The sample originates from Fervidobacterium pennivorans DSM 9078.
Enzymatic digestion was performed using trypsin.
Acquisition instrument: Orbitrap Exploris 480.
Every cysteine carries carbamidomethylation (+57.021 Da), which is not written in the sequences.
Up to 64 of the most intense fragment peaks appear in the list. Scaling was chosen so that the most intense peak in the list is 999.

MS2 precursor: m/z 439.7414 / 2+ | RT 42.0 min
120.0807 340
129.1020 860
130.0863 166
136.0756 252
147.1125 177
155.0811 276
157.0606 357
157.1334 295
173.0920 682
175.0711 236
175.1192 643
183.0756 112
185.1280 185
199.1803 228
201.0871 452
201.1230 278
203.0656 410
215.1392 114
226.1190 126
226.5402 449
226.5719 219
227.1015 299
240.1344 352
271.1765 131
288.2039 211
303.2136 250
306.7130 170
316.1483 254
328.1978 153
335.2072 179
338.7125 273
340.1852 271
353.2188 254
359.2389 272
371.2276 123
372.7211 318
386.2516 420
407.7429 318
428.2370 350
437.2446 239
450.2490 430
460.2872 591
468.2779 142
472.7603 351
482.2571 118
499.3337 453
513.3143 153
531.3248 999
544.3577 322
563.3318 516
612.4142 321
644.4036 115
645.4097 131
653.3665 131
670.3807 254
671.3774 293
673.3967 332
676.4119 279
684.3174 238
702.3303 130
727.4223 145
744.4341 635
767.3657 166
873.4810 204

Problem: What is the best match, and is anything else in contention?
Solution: SDLIM[Oxidation]KR
Probability correct: 99%

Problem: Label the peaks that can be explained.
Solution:
175.12  y1
563.33  y4
499.33  y4-64
450.25  y3
386.25  y3-64
203.07  b2
612.41  y5-64
407.74  precursor-64^2
676.41  y5
338.71  y5^2
316.15  b3
303.21  y2
175.07  a2
306.71  y5-64^2

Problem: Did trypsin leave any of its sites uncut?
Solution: Total missed: 1 (after K6).

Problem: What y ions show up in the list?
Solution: y1, y2, y3, y4 and y5.

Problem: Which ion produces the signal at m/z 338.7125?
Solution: m/z 338.7125 corresponds to y5^2, i.e. the last 5 residues (LIMKR), charge 2+.

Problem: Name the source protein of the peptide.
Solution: Cell division protein FtsZ (ftsZ, H9UAH5), residues 207 to 213.